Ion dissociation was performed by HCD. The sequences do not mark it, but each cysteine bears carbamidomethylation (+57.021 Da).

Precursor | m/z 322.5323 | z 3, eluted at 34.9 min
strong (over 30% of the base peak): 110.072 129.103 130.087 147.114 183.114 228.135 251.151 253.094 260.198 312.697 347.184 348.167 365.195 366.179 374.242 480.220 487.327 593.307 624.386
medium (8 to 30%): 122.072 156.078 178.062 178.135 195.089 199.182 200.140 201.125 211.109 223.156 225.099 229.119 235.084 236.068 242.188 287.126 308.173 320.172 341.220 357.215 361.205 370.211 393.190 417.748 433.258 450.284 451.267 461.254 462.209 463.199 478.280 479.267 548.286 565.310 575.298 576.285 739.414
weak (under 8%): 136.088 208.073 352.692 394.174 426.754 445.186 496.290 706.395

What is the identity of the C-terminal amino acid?
Lysine (K).

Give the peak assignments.
y1	147.114
y2	260.198
y3	374.242
y4	487.327
y5	624.386
y5(2+)	312.697
y6	739.414
y6(2+)	370.211
y7(2+)	426.754
b4	479.267
b6	706.395
y1-H2O	129.103
y1-NH3	130.087
y2-H2O	242.188
y3-NH3	357.215
y6-H2O(2+)	361.205
y7-H2O(2+)	417.748
b4-H2O	461.254
a2	199.182
a4	451.267
LNL internal	341.220
HLN internal	365.195
LDH internal	366.179
HLNL internal	478.280
DHLN internal	480.220
H immonium	110.072

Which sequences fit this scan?
ILDHLNLK
How sure: 0.99

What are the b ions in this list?
b4 and b6.

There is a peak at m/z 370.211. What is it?
For m/z 370.211, the assignment is y6(2+): the last 6 residues (DHLNLK), charge 2+.

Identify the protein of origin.
Zinc finger and BTB domain-containing protein 39 (ZBTB39, O15060), residues 471 to 478.

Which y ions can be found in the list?
y1, y2, y3, y4, y5, y6 and y7.